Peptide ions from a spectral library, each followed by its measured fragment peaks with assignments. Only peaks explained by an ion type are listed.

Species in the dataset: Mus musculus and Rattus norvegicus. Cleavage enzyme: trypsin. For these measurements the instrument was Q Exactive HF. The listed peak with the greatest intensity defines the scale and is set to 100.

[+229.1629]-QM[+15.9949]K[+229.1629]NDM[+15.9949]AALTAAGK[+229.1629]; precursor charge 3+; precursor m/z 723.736
230.169 85 intact tag
330.231 13 a1
358.226 19 b1
376.272 6 y1
433.294 24 y2
504.331 27 y3
546.296 22 b5++
575.366 23 y4
676.415 25 y5
690.851 7 b8++
702.401 100 prec-CH4SO+++
747.390 7 b9++
789.498 6 y6
1014.610 6 y9-CH4SO
Certainty: 0.99

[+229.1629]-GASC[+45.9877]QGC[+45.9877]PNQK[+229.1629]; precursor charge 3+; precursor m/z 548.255
184.107 3 int. PN-CO
212.102 23 int. PN
230.169 100 intact tag
259.196 3 a1
287.190 18 b1
309.690 4 y3++
330.232 12 a2
340.160 3 int. PNQ
349.703 16 y4-NH3++
358.218 24 y4++
376.273 65 y1
417.263 21 a3
427.247 18 b3-H2O
432.717 2 y5++
445.259 54 b3
487.305 12 y2-NH3
504.331 33 y2
566.260 19 a4
594.254 29 b4
601.346 14 y3-NH3
618.374 38 y3
694.320 12 a5
698.399 15 y4-NH3
715.426 67 y4
722.312 25 b5
751.337 7 a6
779.334 76 b6
900.336 27 a7
928.329 28 b7
Certainty: 0.99

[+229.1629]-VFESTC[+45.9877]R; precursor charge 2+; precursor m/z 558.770
112.086 6 imm. R-NH3
120.080 37 imm. F
158.092 14 y1-NH3
175.118 23 y1
230.169 100 intact tag
249.122 5 int. FE-CO
277.116 8 int. FE
301.242 21 a1
307.087 8 y2-NH3
329.236 35 b1
448.307 4 a2
476.305 17 b2
512.193 6 y4
605.348 21 b3
788.303 14 y6
793.422 7 b5
Certainty: 0.95

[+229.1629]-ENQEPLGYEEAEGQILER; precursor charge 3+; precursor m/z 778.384
112.087 2 imm. R-NH3
136.075 70 imm. Y
158.091 6 y1-NH3
169.060 8 int. EG-H2O
173.091 6 int. EA-CO
175.118 27 y1
183.076 4 int. EA-H2O
183.148 16 int. PL-CO
186.086 16 int. GQ
187.071 4 int. EG
193.096 19 int. GY-CO
201.086 12 int. EA
211.143 8 int. PL
215.138 4 int. LE-CO
221.091 8 int. GY
227.101 3 int. EP
230.169 52 intact tag
231.096 3 int. EE-CO
241.080 9 int. EE-H2O
243.132 2 int. LE
258.107 3 int. QE
259.091 10 int. EE
265.117 7 int. YE-CO
268.164 14 int. PLG
287.134 5 y2-NH3
293.111 9 int. YE
297.118 8 int. EGQ-H2O
299.170 5 int. GQI
304.159 17 y2
312.117 9 int. EEA-H2O
315.128 5 int. EGQ
330.128 3 int. EEA
331.216 8 a1
350.132 4 int. GYE
359.211 20 b1
386.165 3 int. AEGQ
400.217 5 y3-NH3
417.243 15 y3
422.154 4 int. YEE
445.259 7 a2
473.253 23 b2
530.325 11 y4
560.269 5 int. PLGYE
573.316 21 a3
584.280 3 b3-NH3
601.310 42 b3
658.386 6 y5
689.312 4 int. PLGYEE
698.384 2 y6-NH3
702.358 23 a4
713.328 4 b4-NH3
715.406 47 y6
730.353 100 b4
802.400 4 y14++
827.408 6 b5
844.448 28 y7
912.496 7 a6
915.484 27 y8
940.488 26 b6
997.510 39 b7
1026.518 5 y9-H2O
1044.528 24 y9
1155.564 4 y10-H2O
1160.573 13 b8
1173.568 14 y10
1289.620 4 b9
1336.635 4 y11
1393.654 11 y12
1418.663 3 b10
Certainty: 0.99

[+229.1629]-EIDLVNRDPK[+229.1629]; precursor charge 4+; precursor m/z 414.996
112.086 4 imm. R-NH3
201.122 6 int. ID-CO
214.118 1 int. VN
229.116 2 int. ID
230.169 56 intact tag
237.167 6 y2++
271.150 4 int. NR
272.133 4 int. RD
331.215 24 a1
359.210 57 b1
370.217 2 int. VNR
372.729 3 y4++
376.273 33 y1
386.176 12 int. NRD
421.237 7 y5-NH3++
429.751 87 y5++
444.299 8 a2
454.284 3 b2-H2O
472.294 28 b2
473.326 62 y2
479.284 65 y6++
485.244 10 int. VNRD
535.827 16 y7++
569.309 2 b3-H2O
583.818 2 b8-H2O++
587.320 100 b3
593.338 5 y8++
672.408 2 a4
682.394 2 b4-H2O
700.405 21 b4
Certainty: 0.99

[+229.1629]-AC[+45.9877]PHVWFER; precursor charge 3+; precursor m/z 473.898
110.071 40 imm. H
112.086 2 imm. R-NH3
120.080 60 imm. F
158.092 9 y1-NH3
159.091 19 imm. W
175.118 34 y1
207.123 2 int. PH-CO
226.117 2 y3++
230.169 62 intact tag
235.118 2 int. PH
249.122 3 int. FE-CO
273.211 15 a1
277.116 2 int. FE
286.153 6 y2-H2O
287.134 2 y2-NH3
301.205 36 b1
306.158 8 int. WF-CO
334.153 2 int. WF
342.660 18 b4++
422.207 21 a2
434.202 2 y3-NH3
450.202 100 b2
451.228 8 y3
547.254 16 b3
620.280 5 y4-NH3
637.306 43 y4
684.313 13 b4
736.373 23 y5
Certainty: 0.99